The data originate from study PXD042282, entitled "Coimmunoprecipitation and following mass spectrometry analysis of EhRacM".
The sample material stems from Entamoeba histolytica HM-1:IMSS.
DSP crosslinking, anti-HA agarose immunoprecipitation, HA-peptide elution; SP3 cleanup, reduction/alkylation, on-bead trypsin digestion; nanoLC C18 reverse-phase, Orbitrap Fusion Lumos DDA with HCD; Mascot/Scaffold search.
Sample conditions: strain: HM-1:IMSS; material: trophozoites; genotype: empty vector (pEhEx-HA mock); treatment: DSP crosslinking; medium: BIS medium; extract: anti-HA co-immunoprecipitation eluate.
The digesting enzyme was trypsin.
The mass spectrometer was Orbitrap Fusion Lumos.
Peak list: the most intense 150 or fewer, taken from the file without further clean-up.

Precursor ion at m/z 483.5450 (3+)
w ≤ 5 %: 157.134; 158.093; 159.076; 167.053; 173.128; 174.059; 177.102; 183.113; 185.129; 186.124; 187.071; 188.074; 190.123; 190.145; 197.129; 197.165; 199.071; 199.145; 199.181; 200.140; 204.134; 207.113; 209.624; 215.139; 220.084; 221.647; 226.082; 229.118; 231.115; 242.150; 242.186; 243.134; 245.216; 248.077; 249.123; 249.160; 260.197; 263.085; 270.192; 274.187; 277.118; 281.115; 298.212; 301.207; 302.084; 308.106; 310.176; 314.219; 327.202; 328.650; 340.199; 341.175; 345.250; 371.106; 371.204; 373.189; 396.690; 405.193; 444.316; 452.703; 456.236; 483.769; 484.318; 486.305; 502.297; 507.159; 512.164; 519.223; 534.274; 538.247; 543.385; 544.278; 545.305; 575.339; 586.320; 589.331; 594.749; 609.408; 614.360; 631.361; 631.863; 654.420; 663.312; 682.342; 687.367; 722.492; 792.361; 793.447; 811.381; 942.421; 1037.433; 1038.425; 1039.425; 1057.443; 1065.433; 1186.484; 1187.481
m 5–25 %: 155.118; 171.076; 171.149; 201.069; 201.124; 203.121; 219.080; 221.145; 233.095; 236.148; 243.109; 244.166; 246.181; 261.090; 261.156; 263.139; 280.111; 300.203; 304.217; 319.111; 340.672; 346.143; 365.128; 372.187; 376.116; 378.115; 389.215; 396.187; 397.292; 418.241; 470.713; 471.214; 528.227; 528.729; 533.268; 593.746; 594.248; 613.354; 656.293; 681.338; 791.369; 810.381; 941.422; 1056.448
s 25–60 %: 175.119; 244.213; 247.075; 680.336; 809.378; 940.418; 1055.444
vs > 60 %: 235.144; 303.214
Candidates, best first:
  YVMDMEFDDKR (very high)
PTMs: none | Intensity explained: 64% | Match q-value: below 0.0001 | Neutral mass: 1447.613 Da | Residues the ladder does not order: Y1-V2
Annotated peaks: y1-NH3 at 158.09 | y1 at 175.12 | int(VM-CO) at 203.12 | y3²⁺ at 209.62 | int(MD-CO) at 219.08 | int(MD-CO) 13C at 220.08 | int(VM) at 231.12 | int(ME-CO) at 233.10 | a2 at 235.14 | a2 13C at 236.15 | int(MD) at 247.08 | int(MD) 13C at 248.08 | int(EF-CO) at 249.12 | int(ME) at 261.09 | b2 at 263.14 | int(EF) at 277.12 | y2 at 303.21 | y2 13C at 304.22 | y5²⁺ at 340.67 | y5²⁺ 13C at 341.18 | int(VMD) at 346.14 | int(DME) at 376.12 | int(MDM) at 378.12 | y6-H2O²⁺ at 396.19 | y6-H2O²⁺ 13C at 396.69 | y6²⁺ at 405.19 | y3 at 418.24 | y7²⁺ at 470.71 | y7²⁺ 13C at 471.21 | int(MDME) at 507.16 | y8-H2O²⁺ at 519.22 | y8²⁺ at 528.23 | y8²⁺ 13C at 528.73 | y4 at 533.27 | y4 13C at 534.27 | y9²⁺ at 593.75 | y9²⁺ 13C at 594.25 | y9²⁺ 13C2 at 594.75 | y5-NH3 at 663.31 | y5 at 680.34 | y5 13C at 681.34 | y5 13C2 at 682.34 | y6-H2O at 791.37 | y6 at 809.38 | y6 13C at 810.38 | y6 13C2 at 811.38 | y7 at 940.42 | y7 13C at 941.42 | y7 13C2 at 942.42 | y8-H2O at 1037.43 | y8-NH3 at 1038.43 | y8-NH3 13C at 1039.43 | y8 at 1055.44 | y8 13C at 1056.45 | y8 13C2 at 1057.44 | y9 at 1186.48 | y9 13C at 1187.48